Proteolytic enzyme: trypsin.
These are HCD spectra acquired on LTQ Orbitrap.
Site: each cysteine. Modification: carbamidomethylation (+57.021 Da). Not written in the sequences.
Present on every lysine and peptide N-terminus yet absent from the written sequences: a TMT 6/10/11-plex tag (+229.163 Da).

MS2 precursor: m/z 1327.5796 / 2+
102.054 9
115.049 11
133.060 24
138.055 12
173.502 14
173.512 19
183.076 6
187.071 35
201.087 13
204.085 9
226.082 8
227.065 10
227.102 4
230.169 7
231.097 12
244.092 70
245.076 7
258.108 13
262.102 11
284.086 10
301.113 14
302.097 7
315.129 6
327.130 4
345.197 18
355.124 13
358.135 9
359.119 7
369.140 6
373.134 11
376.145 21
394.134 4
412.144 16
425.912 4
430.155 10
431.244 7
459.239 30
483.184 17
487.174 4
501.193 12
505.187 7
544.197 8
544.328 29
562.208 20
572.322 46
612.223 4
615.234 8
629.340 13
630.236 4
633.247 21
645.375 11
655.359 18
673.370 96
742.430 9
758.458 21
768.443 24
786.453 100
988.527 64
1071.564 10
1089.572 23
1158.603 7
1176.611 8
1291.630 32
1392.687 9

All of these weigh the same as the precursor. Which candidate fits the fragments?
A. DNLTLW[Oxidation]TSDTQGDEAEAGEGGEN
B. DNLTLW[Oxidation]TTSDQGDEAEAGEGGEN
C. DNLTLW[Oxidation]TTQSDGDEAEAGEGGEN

(A)

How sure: 0.90
Peaks accounted for:
- y1+, 133.060
- y2+, 262.102
- y4+, 376.145
- y5+, 505.187
- y6+, 562.208
- y7+, 633.247
- b1+, 345.197
- b2+, 459.239
- b3+, 572.322
- b4+, 673.370
- b5+, 786.453
- b6+, 988.527
- b7+, 1089.572
- b8+, 1176.611
- b9+, 1291.630
- b10+, 1392.687
- y1-H2O+, 115.049
- y2-H2O+, 244.092
- y2-NH3+, 245.076
- y3-H2O+, 301.113
- y3-NH3+, 302.097
- y4-H2O+, 358.135
- y4-NH3+, 359.119
- y5-H2O+, 487.174
- y6-H2O+, 544.197
- y7-H2O+, 615.234
- b4-H2O+, 655.359
- b5-H2O+, 768.443
- b7-H2O+, 1071.564
- b8-H2O+, 1158.603
- a2+, 431.244
- a3+, 544.328
- a4+, 645.375
- a5+, 758.458
- int. EA-H2O, 183.076
- int. GE, 187.071
- int. EA, 201.087
- int. EAG, 258.108
- int. AGEG, 315.129
- int. GDEA, 373.134
- int. QGDE, 430.155
- immonium E, 102.054
- whole tag, 230.169